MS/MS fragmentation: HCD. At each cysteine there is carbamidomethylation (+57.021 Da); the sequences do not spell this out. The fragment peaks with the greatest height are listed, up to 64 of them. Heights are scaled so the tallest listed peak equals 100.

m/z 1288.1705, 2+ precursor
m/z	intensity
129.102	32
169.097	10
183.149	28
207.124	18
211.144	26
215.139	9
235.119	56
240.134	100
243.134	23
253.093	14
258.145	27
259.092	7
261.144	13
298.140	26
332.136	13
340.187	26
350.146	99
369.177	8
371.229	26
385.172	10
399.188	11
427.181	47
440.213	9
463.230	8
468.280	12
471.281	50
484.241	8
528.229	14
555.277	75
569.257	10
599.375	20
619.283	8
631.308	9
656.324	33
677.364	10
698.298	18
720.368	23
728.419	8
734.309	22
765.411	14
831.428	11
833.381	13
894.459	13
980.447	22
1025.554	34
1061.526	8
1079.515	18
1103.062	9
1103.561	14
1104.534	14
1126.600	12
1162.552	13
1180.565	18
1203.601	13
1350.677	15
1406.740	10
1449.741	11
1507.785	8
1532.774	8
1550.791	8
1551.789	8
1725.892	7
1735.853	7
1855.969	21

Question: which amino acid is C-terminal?
The residue is leucine or isoleucine (L/I).

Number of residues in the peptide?
Length: 23 residues.

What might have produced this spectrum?
(carb)-TLLPHDPTADVFVTPAEEKPIEI
Estimated confidence: confident, 99%
Other candidates: -

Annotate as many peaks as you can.
b2-H2O (240.134); internal PHD (350.146); internal PAEEK (555.277); y4 (471.281); internal PAEE (427.181); y9 (1025.554); b2 (258.145); internal PAE (298.140); b3 (371.229); internal PIE (340.187); y2-H2O (243.134); b6 (720.368); y17 (1855.969); y5 (599.375); b12 (1350.677); y20++ isotope (1103.561); b10 (1104.534); y2 (261.144); b11 (1203.601); y10 (1126.600); b4 (468.280); internal TPAE (399.188); b13 (1449.741); internal DPTA (385.172); internal PTADVF (631.308); y20++ (1103.062); b14 isotope (1551.789); internal PHDPTA (619.283); y6 (728.419); internal EEKP (484.241); b14 (1550.791); b14-H2O (1532.774); internal LPHD (463.230)

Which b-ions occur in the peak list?
b2, b3, b4, b6, b10, b11, b12, b13 and b14.

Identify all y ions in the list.
y2, y4, y5, y6, y9, y10, y17 and y20.

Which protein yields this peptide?
Ribosome biogenesis protein BRX1 homolog (BRIX1, Q8TDN6), residues 296 to 318.